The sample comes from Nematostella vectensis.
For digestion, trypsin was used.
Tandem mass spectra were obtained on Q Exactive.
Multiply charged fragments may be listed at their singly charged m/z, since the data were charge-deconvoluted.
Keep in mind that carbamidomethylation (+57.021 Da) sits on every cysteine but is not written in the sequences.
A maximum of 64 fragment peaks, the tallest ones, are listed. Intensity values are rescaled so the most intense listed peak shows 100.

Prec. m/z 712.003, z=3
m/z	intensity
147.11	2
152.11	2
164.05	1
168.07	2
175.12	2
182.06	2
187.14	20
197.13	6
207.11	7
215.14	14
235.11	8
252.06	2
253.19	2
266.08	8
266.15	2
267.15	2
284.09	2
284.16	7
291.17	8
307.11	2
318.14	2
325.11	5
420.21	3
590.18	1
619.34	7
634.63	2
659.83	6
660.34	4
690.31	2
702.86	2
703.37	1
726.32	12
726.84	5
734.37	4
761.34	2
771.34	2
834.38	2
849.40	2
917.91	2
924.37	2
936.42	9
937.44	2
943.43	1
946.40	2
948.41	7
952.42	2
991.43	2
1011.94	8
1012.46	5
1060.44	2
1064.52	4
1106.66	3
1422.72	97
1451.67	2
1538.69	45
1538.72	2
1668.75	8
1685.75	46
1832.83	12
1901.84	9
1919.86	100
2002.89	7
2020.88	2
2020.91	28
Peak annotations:
  147.11 y1
  291.17 y3
  420.21 y4
  619.34 y6
  734.37 y7
  849.40 y8
  936.42 y9
  1064.52 y10
  1451.67 y14
  726.32 y14^2
  1538.69 y15
  1685.75 y16
  1832.83 y17
  1919.86 y18
  2020.91 y19
  215.14 b2
  761.34 y15-NH3^2
  1668.75 y16-NH3
  834.38 y16-H2O^2
  1901.84 y18-H2O
  2002.89 y19-H2O
  197.13 b2-H2O
  284.16 b3-H2O
  187.14 a2
  207.11 SF-CO internal
  235.11 SF internal
Ranking:
#1 ITSFFSGSNEKSDDAKEGSK, almost certain
Modifications: none; Formula: C90H140N24O36; Calculated monoisotopic mass: 2132.9862 Da; Share of listed intensity explained: 65%; Cleavages seen: 14 of 19; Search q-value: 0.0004; From protein: Hypoxia up-regulated protein 1 (NEMVEDRAFT_v1g172038, A7SM46)